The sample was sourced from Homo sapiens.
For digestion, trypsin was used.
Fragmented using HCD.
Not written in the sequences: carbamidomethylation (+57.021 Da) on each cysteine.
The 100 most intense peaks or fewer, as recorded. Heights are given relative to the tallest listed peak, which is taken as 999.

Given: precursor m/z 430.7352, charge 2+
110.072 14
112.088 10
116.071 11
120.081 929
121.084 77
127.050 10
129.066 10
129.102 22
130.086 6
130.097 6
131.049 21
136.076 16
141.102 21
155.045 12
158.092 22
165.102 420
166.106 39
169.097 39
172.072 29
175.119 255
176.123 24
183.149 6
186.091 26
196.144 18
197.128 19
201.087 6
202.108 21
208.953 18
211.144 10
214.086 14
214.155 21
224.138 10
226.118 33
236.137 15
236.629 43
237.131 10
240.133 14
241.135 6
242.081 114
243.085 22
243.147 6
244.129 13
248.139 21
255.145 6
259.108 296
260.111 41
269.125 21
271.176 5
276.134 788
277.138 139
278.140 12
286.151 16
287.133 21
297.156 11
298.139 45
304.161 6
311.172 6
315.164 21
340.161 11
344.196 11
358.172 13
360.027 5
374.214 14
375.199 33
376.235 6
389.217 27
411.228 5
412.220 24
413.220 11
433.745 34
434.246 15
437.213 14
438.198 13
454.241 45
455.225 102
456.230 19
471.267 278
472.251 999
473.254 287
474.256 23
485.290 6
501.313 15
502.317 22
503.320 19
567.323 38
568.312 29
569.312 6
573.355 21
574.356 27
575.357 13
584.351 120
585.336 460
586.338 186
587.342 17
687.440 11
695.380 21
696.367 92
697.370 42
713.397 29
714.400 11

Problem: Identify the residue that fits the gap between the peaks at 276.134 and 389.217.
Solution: Observed difference: 113.083. Matching residue: leucine or isoleucine (L/I). Residue mass: 113.084.

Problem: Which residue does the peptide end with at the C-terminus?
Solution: Arginine [R].

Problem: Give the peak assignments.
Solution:
472.251	y4
120.081	imm. F
276.134	b2
585.336	y5
259.108	b2-NH3
473.254	y4 iso1
175.119	y1
586.338	y5 iso1
277.138	b2 iso1
455.225	y4-NH3
696.367	y6-NH3
121.084	imm. F iso1
454.241	y4-H2O
298.139	int PAQ[Deamidated]
236.629	y4^2
697.370	y6-NH3 iso1
260.111	b2-NH3 iso1
169.097	int PA
375.199	y3
713.397	y6
568.312	y5-NH3
389.217	b3
176.123	y1 iso1
474.256	y4 iso2
158.092	y1-NH3
248.139	a2
287.133	y2-NH3
141.102	int PA-CO
456.230	y4-NH3 iso1
587.342	y5 iso2
286.151	y2-H2O
358.172	y3-NH3
278.140	b2 iso2
714.400	y6 iso1
112.088	imm. R-NH3
237.131	y4^2 iso1
211.144	int IP
304.161	y2
569.312	y5-NH3 iso1
183.149	int IP-CO
201.087	int AQ[Deamidated]

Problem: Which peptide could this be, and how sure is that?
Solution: FQIPAQ[Deamidated]R
P(correct): 0.99
Lower-ranked matches: nothing close